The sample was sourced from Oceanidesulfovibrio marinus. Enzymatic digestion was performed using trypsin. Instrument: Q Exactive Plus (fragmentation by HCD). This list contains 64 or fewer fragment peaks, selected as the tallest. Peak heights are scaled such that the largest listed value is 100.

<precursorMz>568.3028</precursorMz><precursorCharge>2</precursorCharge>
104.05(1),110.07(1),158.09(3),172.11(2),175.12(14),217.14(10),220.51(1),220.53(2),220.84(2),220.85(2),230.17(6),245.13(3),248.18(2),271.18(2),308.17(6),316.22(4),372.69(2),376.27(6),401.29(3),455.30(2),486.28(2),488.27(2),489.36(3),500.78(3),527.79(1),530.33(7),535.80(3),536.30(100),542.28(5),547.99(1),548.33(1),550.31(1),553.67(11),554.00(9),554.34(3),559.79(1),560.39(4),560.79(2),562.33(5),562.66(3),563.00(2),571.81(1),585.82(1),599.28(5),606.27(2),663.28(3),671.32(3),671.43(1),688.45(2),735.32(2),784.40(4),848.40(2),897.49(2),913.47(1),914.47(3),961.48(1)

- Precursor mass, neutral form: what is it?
  The value is 1134.591 Da, the product of (m/z − 1.00728) and 2.

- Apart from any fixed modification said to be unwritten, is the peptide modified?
  Yes, it bears a TMT 6/10/11-plex tag on the N-terminus and oxidation on M2.

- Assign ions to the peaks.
  175.12 = y1 +R | 401.29 = y3 +LL | 530.33 = y4 +E | 606.27 = b3 +[TMT6plex]-NM[Oxidation]D | 735.32 = b4 +E | 848.40 = b5 +L | 961.48 = b6 +L | 158.09 = y1-NH3 | 271.18 = y2-NH3 | 542.28 = b3-CH4SO | 671.32 = b4-CH4SO | 784.40 = b5-CH4SO | 897.49 = b6-CH4SO | 316.22 = a1 | 536.30 = parent-CH4SO++ | 559.79 = parent-NH3++ | 104.05 = imm. M | 230.17 = tag ion

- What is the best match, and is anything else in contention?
  #1 [TMT6plex]-NM[Oxidation]DELLR [confident, 99%]

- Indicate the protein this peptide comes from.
  Peroxiredoxin (DQK91_00535, A0A6P1ZPG7), residues 149 to 155.

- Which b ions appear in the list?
  b3, b4, b5 and b6.